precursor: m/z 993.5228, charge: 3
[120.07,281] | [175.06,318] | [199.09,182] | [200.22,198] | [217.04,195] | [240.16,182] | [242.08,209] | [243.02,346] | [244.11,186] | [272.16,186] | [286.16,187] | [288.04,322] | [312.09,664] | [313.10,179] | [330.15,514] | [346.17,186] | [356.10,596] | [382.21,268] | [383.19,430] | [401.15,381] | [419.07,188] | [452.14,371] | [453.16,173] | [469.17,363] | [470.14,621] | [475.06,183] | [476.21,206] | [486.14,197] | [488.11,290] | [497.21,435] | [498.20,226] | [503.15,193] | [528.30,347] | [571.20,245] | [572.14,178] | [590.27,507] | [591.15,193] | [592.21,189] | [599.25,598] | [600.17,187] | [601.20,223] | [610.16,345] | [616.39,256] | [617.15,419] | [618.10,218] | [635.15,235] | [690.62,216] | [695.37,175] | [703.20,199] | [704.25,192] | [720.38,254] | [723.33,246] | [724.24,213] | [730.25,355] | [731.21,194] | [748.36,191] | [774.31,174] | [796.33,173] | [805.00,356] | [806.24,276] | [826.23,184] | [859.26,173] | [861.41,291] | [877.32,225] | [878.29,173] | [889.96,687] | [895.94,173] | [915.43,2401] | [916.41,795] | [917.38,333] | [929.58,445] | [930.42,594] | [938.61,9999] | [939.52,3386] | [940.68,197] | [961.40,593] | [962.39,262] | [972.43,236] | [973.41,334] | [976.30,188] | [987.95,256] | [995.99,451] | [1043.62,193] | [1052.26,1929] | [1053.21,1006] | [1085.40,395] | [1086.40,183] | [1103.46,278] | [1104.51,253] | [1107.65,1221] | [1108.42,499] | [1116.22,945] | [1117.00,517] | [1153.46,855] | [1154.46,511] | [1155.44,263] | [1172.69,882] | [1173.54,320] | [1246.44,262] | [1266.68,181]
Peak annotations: 938.61 is y17²⁺, 915.43 is y8, 1052.26 is y19²⁺, 1116.22 is y20²⁺, 1172.69 is y21²⁺, 1153.46 is y10, 916.41 is y8 iso1, 889.96 is y16²⁺, 312.09 is b3-H2O, 470.14 is b5-H2O, 330.15 is b3, 1154.46 is y10 iso1, 590.27 is y5, 383.19 is b4-H2O, 401.15 is b4, 805.00 is y14²⁺, 973.41 is b9-NH3, 175.06 is y1, 861.41 is y15²⁺, 488.11 is b5, 120.07 is immonium F, 1103.46 is b10, 720.38 is a7, 972.43 is b9-H2O, 476.21 is y4, 591.15 is y5 iso1
Possible identities:
* ESLASFLQNIPGINDLITHPVENSTLR 99%
Modifications: none | Precursor mass error: -1.5 ppm | Matched intensity: 50% | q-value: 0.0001 | Protein: Mediator of RNA polymerase II transcription subunit 19 (MED19, Q9VVL6) | Protein positions: 90-116 | Taxon: Drosophila melanogaster | Precursor neutral mass: 2977.547 Da | Residues the ladder does not order: E1-L3, N9-I10, N14-I17, T18-H19, P20-E22, S24-L26

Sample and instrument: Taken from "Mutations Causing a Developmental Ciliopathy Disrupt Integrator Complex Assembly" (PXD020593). Organisms in this study: Drosophila melanogaster and Homo sapiens. The sample: strain: S2. Enzyme used for proteolysis: trypsin. Instrument = Orbitrap Fusion. Fragment m/z values are accurate only to about 0.5.